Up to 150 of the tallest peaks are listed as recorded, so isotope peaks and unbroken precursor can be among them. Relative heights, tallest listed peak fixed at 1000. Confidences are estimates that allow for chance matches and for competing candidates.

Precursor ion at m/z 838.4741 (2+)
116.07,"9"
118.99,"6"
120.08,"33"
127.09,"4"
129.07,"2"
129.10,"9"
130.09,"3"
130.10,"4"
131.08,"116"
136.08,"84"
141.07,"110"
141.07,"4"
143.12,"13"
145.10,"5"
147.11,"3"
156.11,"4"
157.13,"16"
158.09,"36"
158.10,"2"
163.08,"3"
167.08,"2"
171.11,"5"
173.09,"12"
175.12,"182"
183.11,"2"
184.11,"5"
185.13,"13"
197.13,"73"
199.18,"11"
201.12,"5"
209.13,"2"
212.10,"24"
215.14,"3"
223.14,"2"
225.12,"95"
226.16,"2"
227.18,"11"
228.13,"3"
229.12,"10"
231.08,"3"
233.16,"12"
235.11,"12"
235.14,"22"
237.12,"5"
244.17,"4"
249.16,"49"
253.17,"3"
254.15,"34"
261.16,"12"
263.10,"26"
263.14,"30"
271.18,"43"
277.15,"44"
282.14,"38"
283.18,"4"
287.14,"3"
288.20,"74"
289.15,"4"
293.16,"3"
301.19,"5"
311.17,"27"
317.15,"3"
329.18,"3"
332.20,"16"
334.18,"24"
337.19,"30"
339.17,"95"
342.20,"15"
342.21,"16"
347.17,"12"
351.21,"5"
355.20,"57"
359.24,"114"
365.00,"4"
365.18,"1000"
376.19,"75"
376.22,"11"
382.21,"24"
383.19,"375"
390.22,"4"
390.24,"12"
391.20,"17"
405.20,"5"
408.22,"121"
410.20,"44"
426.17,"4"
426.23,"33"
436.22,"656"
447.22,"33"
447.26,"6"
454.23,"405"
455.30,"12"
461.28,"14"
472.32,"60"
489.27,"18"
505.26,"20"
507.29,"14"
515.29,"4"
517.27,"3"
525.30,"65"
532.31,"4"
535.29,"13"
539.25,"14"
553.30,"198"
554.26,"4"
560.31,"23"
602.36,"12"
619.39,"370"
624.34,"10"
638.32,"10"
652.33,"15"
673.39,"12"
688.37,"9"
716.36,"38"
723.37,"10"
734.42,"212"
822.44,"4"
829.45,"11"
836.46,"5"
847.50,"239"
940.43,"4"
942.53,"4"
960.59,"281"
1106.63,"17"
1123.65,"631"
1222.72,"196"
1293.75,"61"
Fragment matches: y1+ (175.12); y2+ (288.20); y3+ (359.24); y4+ (472.32); y5+ (619.39); y6+ (734.42); y7+ (847.50); y8+ (960.59); y9+ (1123.65); y10+ (1222.72); y11+ (1293.75); b2+ (225.12); b3+ (282.14); b4+ (383.19); b5+ (454.23); b6+ (553.30); b7+ (716.36); b8+ (829.45); b9+ (942.53); y1-NH3+ (158.09); y2-NH3+ (271.18); y3-NH3+ (342.21); y4-NH3+ (455.30); y9-NH3+ (1106.63); b4-H2O+ (365.18); b5-H2O+ (436.22); b6-H2O+ (535.29); a2+ (197.13); a3+ (254.15); a4+ (355.20); a5+ (426.23); a6+ (525.30); a7+ (688.37); int. LG-CO (143.12); int. TA-CO (145.10); int. LA-CO (157.13); int. LG (171.11); int. TA (173.09); int. LA (185.13); int. LI-CO (199.18); int. ID-CO (201.12); int. LI (227.18); int. ID (229.12); int. FL-CO (233.16); int. DF-CO (235.11); int. VY-CO (235.14); int. YL-CO (249.16); int. FL (261.16); int. DF (263.10); int. VY (263.14); int. YL (277.15); int. GTAV (329.18); int. FLA (332.20); int. AVY (334.18); int. LID (342.20); int. IDF (376.19); int. VYL (376.22); int. YLI (390.24); int. DFLA (447.22); int. AVYL (447.26); int. LIDF (489.27); int. YLID (505.26); imm F (120.08); imm Y (136.08)
Putative peptide: (pyro)-QLGTAVYLIDFLALR (99%)
Chemical formula: C80H126N18O21 | Intensity explained: 87% | Backbone bonds with an ion: 13 of 14 | Protein: DNA topoisomerase 1 (PF3D7_0510500, Q8I3Z9) | Measured neutral mass: 1674.934 Da | Stretches of unproven order: Q1-L2

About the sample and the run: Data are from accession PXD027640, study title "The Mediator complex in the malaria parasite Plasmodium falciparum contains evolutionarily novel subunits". Species of origin: Plasmodium falciparum 3D7. Sample details: strain: 3D7; genotype: PfMed31 HA-tagged; treatment: bait: PfMed31-HA. Digestion was done with trypsin. Note that the instrument was Q Exactive.